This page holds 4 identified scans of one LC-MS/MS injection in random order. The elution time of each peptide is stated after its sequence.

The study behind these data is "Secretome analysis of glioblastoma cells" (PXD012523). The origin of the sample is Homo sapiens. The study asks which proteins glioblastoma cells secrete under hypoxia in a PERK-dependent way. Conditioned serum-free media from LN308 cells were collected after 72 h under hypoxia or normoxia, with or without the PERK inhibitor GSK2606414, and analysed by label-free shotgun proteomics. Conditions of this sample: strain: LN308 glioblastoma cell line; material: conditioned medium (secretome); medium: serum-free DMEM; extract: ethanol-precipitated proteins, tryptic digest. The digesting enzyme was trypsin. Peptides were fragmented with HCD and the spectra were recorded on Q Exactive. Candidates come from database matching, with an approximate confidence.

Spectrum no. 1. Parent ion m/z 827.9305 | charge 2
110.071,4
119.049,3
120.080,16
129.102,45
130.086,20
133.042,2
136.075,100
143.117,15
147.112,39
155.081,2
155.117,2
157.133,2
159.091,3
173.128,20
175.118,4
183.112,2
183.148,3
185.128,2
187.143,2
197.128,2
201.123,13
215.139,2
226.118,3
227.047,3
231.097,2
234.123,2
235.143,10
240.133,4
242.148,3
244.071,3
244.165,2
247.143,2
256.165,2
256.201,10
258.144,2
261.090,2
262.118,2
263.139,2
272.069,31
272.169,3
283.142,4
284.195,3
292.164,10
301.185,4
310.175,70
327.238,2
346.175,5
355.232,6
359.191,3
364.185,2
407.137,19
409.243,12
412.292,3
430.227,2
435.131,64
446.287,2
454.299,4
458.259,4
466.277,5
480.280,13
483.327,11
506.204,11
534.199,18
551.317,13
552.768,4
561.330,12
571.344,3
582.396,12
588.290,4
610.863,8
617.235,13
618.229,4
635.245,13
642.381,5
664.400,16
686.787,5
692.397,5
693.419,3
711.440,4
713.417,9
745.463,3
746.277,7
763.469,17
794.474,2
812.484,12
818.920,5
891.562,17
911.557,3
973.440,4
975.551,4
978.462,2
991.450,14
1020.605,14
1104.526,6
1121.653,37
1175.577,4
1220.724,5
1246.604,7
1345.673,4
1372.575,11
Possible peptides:
- C(cam)Q(-nh3)YVTEKVLAAVYK (90%)
Peak labels: 147.112: y1, 310.175: y2, 409.243: y3, 480.280: y4, 551.317: y5, 664.400: y6, 763.469: y7, 891.562: y8, 446.287: y8(2+), 1020.605: y9, 1121.653: y10, 561.330: y10(2+), 1220.724: y11, 610.863: y11(2+), 692.397: y12(2+), 272.069: b2, 435.131: b3, 534.199: b4, 635.245: b5, 991.450: b8, 1104.526: b9, 552.768: b9(2+), 1175.577: b10, 588.290: b10(2+), 1246.604: b11, 1345.673: b12, 129.102: y1-18, 130.086: y1-17, 292.164: y2-18, 617.235: b5-18, 746.277: b6-18, 973.440: b8-18, 133.042: a1, 244.071: a2, 407.137: a3, 506.204: a4, 818.920: precursor-18(2+), 157.133: int(LA-28), 173.128: int(VT-28), 183.112: int(VT-18), 185.128: int(LA), 201.123: int(VT), 231.097: int(TE), 235.143: int(YV-28), 240.133: int(EK-18), 242.148: int(AAV), 256.165: int(LAA), 258.144: int(EK), 263.139: int(YV), 284.195: int(VLA), 346.175: int(YVT-18), 355.232: int(VLAA), 359.191: int(TEK), 364.185: int(YVT), 412.292: int(KVLA), 458.259: int(VTEK), 136.075: immonium Y
Retention time: 103.0 min

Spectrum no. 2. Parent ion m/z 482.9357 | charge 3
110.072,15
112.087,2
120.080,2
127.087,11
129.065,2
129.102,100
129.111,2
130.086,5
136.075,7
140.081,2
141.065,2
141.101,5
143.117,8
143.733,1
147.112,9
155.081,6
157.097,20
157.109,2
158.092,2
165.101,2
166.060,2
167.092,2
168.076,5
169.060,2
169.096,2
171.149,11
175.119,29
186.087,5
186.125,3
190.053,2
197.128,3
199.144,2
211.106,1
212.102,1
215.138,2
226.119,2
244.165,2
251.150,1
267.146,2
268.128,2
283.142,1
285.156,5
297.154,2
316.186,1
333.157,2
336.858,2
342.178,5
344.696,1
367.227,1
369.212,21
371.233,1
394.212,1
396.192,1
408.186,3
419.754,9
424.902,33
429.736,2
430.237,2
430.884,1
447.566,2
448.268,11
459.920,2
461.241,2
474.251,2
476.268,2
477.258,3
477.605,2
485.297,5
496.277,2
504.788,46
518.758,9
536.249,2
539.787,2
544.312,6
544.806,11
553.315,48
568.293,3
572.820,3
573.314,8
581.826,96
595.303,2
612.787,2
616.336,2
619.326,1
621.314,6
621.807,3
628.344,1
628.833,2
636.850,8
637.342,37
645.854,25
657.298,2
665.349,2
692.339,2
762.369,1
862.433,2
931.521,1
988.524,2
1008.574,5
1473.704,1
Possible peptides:
- GVQGPP(ox)GPAGKPGRR (90%)
Peak labels: 175.119: y1, 485.297: y4, 371.233: y7(2+), 419.754: y8(2+), 448.268: y9(2+), 1008.574: y10, 504.788: y10(2+), 553.315: y11(2+), 581.826: y12(2+), 645.854: y13(2+), 157.097: b2, 285.156: b3, 342.178: b4, 636.850: b14(2+), 157.109: y1-18, 158.092: y1-17, 496.277: y10-17(2+), 544.806: y11-17(2+), 573.314: y12-17(2+), 637.342: y13-17(2+), 267.146: b3-18, 268.128: b3-17, 129.102: a2, 477.258: precursor-17(3+), 127.087: int(GP-28), 129.065: int(AG), 141.101: int(PA-28), 155.081: int(GP), 169.096: int(PA), 186.087: int(QG), 186.125: int(GK), 211.106: int(PP(ox)), 226.119: int(GPA), 283.142: int(QGP), 112.087: immonium R-17
Retention time: 4.7 min

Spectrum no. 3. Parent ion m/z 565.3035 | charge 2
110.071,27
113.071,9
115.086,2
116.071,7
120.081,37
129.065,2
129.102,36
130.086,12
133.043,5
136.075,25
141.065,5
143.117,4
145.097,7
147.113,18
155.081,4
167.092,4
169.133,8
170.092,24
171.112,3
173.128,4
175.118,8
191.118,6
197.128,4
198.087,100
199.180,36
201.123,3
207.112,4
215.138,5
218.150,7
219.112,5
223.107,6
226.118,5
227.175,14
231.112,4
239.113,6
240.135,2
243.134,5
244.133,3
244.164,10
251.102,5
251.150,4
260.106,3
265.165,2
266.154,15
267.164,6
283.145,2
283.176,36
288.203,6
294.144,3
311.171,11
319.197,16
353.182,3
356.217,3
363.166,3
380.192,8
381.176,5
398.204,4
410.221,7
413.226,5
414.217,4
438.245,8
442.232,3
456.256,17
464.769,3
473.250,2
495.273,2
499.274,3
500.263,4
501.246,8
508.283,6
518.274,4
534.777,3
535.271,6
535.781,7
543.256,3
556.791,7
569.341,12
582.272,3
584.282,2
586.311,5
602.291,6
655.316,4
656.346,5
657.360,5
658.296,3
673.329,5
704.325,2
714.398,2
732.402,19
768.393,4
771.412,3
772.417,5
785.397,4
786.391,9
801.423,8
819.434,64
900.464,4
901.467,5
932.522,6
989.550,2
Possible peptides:
- (+26)-NGLSYLHTAK (85%)
- other (15%)
Peak labels: 147.113: y1, 218.150: y2, 319.197: y3, 456.256: y4, 569.341: y5, 732.402: y6, 819.434: y7, 410.221: y7(2+), 932.522: y8, 989.550: y9, 495.273: y9(2+), 141.065: b1, 198.087: b2, 311.171: b3, 398.204: b4, 129.102: y1-18, 130.086: y1-17, 201.123: y2-17, 438.245: y4-18, 714.398: y6-18, 801.423: y7-18, 294.144: b3-17, 380.192: b4-18, 381.176: b4-17, 543.256: b5-18, 656.346: b6-18, 113.071: a1, 170.092: a2, 283.176: a3, 556.791: precursor-17(2+), 143.117: int(GL-28), 171.112: int(GL), 223.107: int(SY-28), 239.113: int(HT), 251.102: int(SY), 251.150: int(LH), 501.246: int(SYLH), 110.071: immonium H, 136.075: immonium Y
Retention time: 39.1 min

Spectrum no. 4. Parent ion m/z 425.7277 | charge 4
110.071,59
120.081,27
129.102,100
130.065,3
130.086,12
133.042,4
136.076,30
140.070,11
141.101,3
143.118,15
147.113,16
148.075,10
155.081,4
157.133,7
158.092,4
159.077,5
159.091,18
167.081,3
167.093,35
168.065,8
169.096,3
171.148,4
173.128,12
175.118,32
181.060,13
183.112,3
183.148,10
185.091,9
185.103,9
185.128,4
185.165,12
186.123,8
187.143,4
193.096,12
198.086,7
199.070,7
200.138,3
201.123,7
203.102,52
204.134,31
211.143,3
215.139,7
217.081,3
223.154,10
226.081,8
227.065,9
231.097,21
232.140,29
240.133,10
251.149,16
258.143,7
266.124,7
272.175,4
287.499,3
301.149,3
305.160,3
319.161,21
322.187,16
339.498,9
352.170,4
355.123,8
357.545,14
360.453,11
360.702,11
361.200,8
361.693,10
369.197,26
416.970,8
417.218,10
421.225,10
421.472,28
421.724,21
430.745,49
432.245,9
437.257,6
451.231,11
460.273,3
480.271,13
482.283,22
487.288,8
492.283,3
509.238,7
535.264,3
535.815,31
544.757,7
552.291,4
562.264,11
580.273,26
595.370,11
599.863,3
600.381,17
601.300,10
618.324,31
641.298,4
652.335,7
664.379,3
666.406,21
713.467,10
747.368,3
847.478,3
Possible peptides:
- QDEEKPLH(cam)ALLHGR (90%)
Peak labels: 175.118: y1, 232.140: y2, 369.197: y3, 185.103: y3(2+), 482.283: y4, 595.370: y5, 666.406: y6, 430.745: y7(2+), 287.499: y7(3+), 487.288: y8(2+), 535.815: y9(2+), 357.545: y9(3+), 599.863: y10(2+), 664.379: y11(2+), 158.092: y1-17, 352.170: y3-17, 226.081: b2-18, 227.065: b2-17, 355.123: b3-18, 509.238: b8-17(2+), 544.757: b9-17(2+), 601.300: b10-17(2+), 421.225: precursor-18(4+), 421.472: precursor-17(4+), 110.071: immonium H, 421.724: precursor-17(4+) M+1
Retention time: 32.9 min